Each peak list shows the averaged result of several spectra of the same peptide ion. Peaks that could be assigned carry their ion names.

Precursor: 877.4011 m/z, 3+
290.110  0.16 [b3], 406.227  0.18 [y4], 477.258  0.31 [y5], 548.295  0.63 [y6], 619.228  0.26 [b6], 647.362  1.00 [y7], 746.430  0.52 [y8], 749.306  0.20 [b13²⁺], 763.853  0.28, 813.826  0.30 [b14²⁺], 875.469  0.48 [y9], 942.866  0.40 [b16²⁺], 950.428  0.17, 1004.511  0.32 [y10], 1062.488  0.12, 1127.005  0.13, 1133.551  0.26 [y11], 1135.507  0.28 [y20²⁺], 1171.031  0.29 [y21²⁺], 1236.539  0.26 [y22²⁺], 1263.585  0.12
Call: SAMAEEIHQNQEEEEEVVAASTAK
Est. probability: 0.99
Could also be: nothing close
Modified residues: none
Intensity explained: 88%
Backbone bonds with an ion: 12 of 23

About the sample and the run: The sample analysed here came from Zea mays. MS/MS fragmentation: CID.